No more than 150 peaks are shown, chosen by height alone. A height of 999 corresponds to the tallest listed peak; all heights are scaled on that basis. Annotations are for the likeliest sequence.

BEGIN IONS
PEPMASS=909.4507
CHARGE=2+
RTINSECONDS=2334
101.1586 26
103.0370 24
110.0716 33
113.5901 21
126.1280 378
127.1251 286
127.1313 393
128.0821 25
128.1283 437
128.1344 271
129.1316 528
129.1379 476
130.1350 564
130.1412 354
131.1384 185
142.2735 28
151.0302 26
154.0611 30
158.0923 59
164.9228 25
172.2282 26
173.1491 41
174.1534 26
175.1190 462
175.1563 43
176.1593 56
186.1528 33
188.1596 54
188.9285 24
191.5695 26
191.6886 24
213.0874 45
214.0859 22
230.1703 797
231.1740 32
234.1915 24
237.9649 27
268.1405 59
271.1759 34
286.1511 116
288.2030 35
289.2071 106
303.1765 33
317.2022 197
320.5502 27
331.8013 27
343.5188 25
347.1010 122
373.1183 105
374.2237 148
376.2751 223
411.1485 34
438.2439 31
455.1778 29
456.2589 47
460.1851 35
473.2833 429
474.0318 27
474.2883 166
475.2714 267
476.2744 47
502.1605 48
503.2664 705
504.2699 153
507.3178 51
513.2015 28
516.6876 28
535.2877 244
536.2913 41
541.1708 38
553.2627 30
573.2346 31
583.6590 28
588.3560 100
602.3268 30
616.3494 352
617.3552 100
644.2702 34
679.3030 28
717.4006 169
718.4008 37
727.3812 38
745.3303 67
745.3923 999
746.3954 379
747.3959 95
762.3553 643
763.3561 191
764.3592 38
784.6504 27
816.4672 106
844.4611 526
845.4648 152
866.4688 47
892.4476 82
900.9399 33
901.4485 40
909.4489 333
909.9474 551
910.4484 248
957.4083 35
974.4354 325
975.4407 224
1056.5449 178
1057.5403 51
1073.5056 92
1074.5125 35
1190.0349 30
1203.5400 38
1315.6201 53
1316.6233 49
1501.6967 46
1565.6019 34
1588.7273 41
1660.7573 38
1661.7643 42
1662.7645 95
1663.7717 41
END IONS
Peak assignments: 126.1280 is tag reporter | 127.1251 is tag reporter | 127.1313 is tag reporter | 128.1283 is tag reporter | 128.1344 is tag reporter | 129.1316 is tag reporter | 129.1379 is tag reporter | 130.1350 is tag reporter | 130.1412 is tag reporter | 131.1384 is tag reporter | 158.0923 is y1-NH3+ | 175.1190 is y1+ | 213.0874 is PD internal | 230.1703 is cleaved tag | 231.1740 is cleaved tag isotope | 286.1511 is y2-NH3+ | 289.2071 is a1+ | 303.1765 is y2+ | 317.2022 is b1+ | 347.1010 is C[+57.0215]EG internal | 373.1183 is PDC[+57.0215] internal | 374.2237 is b2+ | 456.2589 is y4-NH3+ | 460.1851 is C[+57.0215]EGL internal | 473.2833 is y4+ | 474.2883 is y4+ isotope | 475.2714 is a3+ | 476.2744 is a3+ isotope | 502.1605 is PDC[+57.0215]E internal | 503.2664 is b3+ | 504.2699 is b3+ isotope | 588.3560 is a4+ | 602.3268 is y5+ | 616.3494 is b4+ | 617.3552 is b4+ isotope | 717.4006 is a5+ | 718.4008 is a5+ isotope | 727.3812 is b5-H2O+ | 745.3303 is y6-NH3+ | 745.3923 is b5+ | 746.3954 is b5+ isotope | 747.3959 is b5+ 2nd isotope | 762.3553 is y6+ | 763.3561 is y6+ isotope | 764.3592 is y6+ 2nd isotope | 816.4672 is a6+ | 844.4611 is b6+ | 845.4648 is b6+ isotope | 900.9399 is precursor-NH3++ | 901.4485 is precursor-NH3++ isotope | 909.4489 is precursor++ | 909.9474 is precursor++ isotope | 910.4484 is precursor++ 2nd isotope | 957.4083 is y8-NH3+ | 974.4354 is y8+ | 975.4407 is y8+ isotope | 1056.5449 is b8+ | 1057.5403 is b8+ isotope | 1073.5056 is y9+ | 1074.5125 is y9+ isotope | 1315.6201 is y11+ | 1316.6233 is y11+ isotope | 1501.6967 is y13+
What it could be:
#1 [+229.1629]-SGELEVPDC[+57.0215]EGLQR | very strong
Modifications: a TMT 6/10/11-plex tag on the N-terminus and carbamidomethylation on C9 | Molecular formula: C72[13C]4H125N20[15N]O28S | Error: +2.2 ppm | Matched intensity: 86% | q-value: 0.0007 | Source protein: Protein spinster homolog 1 (Spns1, Q8R0G7) | Protein positions: 36-49 | Order not fixed by the main ion series: P7-D8, G11-L12

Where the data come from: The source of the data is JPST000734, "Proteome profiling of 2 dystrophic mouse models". The analysed material came from Mus musculus. Recorded for this sample: strain: C57BL/6 background; material: tibialis anterior muscle; health: mixed: healthy and Duchenne muscular dystrophy models; time: 80 weeks of age; multiplexed genotypes: wild type, mdx, mdx52 (3 mice each); fraction: IEF fraction 14. Cleaved with trypsin. Instrument and fragmentation method: Q Exactive, HCD.